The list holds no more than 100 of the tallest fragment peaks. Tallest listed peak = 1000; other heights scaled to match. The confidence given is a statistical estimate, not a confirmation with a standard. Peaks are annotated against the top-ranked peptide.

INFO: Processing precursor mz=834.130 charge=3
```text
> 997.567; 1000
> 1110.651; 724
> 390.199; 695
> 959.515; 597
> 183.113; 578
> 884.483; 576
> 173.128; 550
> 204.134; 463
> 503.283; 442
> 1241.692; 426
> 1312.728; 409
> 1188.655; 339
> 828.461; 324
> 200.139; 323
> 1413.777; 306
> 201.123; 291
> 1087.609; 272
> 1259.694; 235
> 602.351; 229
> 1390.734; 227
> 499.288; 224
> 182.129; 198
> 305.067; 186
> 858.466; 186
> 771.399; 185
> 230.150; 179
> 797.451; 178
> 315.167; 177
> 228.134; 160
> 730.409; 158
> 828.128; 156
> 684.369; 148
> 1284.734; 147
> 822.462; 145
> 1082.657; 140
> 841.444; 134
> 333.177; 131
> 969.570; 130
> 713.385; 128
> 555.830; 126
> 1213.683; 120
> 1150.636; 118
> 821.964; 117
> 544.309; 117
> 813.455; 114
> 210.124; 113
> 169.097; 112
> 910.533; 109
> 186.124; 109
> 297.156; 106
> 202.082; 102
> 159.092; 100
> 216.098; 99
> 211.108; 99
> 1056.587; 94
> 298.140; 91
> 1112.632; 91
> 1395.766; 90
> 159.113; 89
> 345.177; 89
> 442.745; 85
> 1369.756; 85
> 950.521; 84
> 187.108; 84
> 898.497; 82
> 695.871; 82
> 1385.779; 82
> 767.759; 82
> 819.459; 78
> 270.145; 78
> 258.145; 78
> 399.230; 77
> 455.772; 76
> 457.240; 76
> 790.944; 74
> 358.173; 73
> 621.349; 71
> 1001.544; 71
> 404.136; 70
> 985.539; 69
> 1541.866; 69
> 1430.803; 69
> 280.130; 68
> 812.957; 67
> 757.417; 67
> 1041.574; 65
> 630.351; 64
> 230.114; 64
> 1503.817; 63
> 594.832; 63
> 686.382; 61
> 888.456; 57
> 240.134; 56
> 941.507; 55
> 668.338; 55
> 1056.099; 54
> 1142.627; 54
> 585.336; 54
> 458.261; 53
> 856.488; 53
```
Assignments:
204.134 y(1)
333.177 y(2)
390.199 y(3)
503.283 y(4)
602.351 y(5)
730.409 y(6)
858.466 y(7)
959.515 y(8)
1087.609 y(9)
544.309 y(9)++
1188.655 y(10)
594.832 y(10)++
1259.694 y(11)
630.351 y(11)++
1390.734 y(12)
695.871 y(12)++
1503.817 y(13)
1150.636 y(20)++
201.123 b(2)
771.399 b(7)
884.483 b(8)
442.745 b(8)++
997.567 b(9)
499.288 b(9)++
1110.651 b(10)
555.830 b(10)++
1241.692 b(11)
621.349 b(11)++
1312.728 b(12)
1413.777 b(13)
1541.866 b(14)
821.964 b(15)++
1056.099 b(19)++
186.124 y(1)-H2O
187.108 y(1)-NH3
315.167 y(2)-H2O
713.385 y(6)-NH3
841.444 y(7)-NH3
941.507 y(8)-H2O
856.488 y(15)-H2O++
183.113 b(2)-H2O
1395.766 b(13)-H2O
812.957 b(15)-H2O++
813.455 b(15)-NH3++
173.128 a(2)
969.570 a(9)
1082.657 a(10)
1284.734 a(12)
1385.779 a(13)
828.128 p-H2O+++
828.461 p-NH3+++
200.139 internal QV-CO
228.134 internal QV
230.114 internal TQ
230.150 internal TK
358.173 internal TQQ
457.240 internal TQQV
684.369 internal PSRTEI
822.462 b(15)++ iso1
Peptide call: VTPSRTEIIIMATKTQQVLGEK(cam) (0.75)

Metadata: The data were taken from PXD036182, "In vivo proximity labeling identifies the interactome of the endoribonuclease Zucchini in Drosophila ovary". Species sampled: Drosophila melanogaster. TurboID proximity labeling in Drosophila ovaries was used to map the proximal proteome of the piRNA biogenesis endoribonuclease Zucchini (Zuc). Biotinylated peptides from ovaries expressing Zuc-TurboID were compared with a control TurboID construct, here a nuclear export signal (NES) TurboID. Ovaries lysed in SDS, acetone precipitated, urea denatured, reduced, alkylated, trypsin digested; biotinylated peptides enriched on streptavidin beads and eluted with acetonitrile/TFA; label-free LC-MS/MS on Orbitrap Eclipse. The sample: material: ovary; genotype: transgenic Zucchini-TurboID; treatment: bait: Zucchini-TurboID; extract: streptavidin-enriched biotinylated peptides. Cleaved with trypsin. Instrument: Orbitrap Eclipse, HCD.